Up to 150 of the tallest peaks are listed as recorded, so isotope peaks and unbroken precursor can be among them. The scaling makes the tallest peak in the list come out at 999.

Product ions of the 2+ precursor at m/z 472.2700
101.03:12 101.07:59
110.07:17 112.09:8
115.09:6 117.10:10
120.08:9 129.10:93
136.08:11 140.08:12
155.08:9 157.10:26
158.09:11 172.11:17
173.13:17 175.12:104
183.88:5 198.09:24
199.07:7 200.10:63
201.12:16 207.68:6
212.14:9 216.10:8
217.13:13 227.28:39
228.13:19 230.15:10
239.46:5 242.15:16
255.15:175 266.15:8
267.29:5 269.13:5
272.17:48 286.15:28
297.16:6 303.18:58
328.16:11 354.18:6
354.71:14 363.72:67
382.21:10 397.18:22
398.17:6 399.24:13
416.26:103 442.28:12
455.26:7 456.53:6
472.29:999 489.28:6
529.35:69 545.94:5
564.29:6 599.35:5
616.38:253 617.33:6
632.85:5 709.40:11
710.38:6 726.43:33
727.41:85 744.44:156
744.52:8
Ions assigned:
m/z 175.12: y1 +R
m/z 303.18: y2 +Q
m/z 416.26: y3 +L
m/z 529.35: y4 +I
m/z 616.38: y5 +S
m/z 744.44: y6 +Q
m/z 101.03: b1 +[+43.0058]-G
m/z 200.10: b2 +V
m/z 328.16: b3 +Q
m/z 158.09: y1-NH3
m/z 286.15: y2-NH3
m/z 399.24: y3-NH3
m/z 599.35: y5-NH3
m/z 726.43: y6-H2O
m/z 727.41: y6-NH3
m/z 363.72: y6-H2O++
m/z 397.18: b4-H2O
m/z 398.17: b4-NH3
m/z 172.11: a2
m/z 173.13: SI-CO internal
m/z 198.09: QS-H2O internal
m/z 201.12: SI internal
m/z 216.10: QS internal
m/z 228.13: VQ internal
m/z 242.15: LQ internal
m/z 101.07: imm. Q
m/z 112.09: imm. R-NH3
Putative peptide: [+43.0058]-GVQSILQR
Probability: 45%
Also possible: [+43.0058]-GVQSLLQR, 45%
Precursor neutral mass: 942.525 Da

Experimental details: The peptides come from proteins digested with trypsin. Fragmentation method: HCD.